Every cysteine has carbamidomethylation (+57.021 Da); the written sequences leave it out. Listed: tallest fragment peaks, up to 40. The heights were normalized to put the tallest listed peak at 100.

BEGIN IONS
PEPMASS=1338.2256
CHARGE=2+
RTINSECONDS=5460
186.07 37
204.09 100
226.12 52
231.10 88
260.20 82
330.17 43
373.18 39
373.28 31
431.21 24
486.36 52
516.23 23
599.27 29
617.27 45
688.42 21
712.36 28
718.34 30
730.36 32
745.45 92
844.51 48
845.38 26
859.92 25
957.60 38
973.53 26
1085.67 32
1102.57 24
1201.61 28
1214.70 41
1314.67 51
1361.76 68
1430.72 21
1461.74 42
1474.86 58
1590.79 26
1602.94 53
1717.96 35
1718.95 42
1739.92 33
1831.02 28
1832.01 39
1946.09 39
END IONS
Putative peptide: TEVTGEIDLDKLFEQLVGSDLILK
Confidence in the match: 0.99
Other possibilities: none in contention
Modified residues: none; Calculated mass: 2674.4317 Da; Matched intensity: 73%; Backbone bonds with an ion: 19 of 23; Organism: Dreissena polymorpha; Precursor neutral mass: 2674.437 Da
Annotation: b2 at 231.10, y2 at 260.20, b3 at 330.17, y3 at 373.28, b4 at 431.21, y4 at 486.36, b6-H2O at 599.27, b6 at 617.27, y6 at 688.42, b7-H2O at 712.36, b7 at 730.36, y7 at 745.45, y8 at 844.51, b8 at 845.38, b15²⁺ at 859.92, y9 at 957.60, y10 at 1085.67, b11 at 1201.61, y11 at 1214.70, b12 at 1314.67, y12 at 1361.76, b13 at 1461.74, y13 at 1474.86, b14 at 1590.79, y14 at 1602.94, y15 at 1717.96, y15 M+1 at 1718.95, y17 at 1946.09

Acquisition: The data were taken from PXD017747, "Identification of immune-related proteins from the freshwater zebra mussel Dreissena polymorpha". The sample was sourced from Dreissena polymorpha. Protease for the digest: trypsin. Tandem mass spectra were obtained on Q Exactive HF.